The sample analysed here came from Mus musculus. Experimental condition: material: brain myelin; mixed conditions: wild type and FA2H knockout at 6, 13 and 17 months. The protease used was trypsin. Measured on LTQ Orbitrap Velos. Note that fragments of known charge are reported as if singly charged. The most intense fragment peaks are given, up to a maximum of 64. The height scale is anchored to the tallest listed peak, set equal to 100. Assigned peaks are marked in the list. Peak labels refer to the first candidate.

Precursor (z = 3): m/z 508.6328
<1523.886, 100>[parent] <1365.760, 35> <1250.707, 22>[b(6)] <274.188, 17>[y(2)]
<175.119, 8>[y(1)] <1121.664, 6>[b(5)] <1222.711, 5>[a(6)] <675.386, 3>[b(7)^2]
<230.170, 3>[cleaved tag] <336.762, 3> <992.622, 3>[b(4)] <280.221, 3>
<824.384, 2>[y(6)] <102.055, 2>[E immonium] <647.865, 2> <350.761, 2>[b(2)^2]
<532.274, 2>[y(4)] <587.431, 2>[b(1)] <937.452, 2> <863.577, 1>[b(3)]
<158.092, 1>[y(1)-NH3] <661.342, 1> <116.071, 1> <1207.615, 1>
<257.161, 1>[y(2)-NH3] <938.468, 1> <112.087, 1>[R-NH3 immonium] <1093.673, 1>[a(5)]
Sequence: [+229.1629]-K[+229.1629]IYEEEVR
ID confidence: almost certain, 99%
Competing matches: none close
Theoretical neutral mass: 1522.8761 Da
Precursor mass error: +0.3 ppm
Protein match: Glial fibrillary acidic protein (Gfap, P03995)
Protein's organism: Mus musculus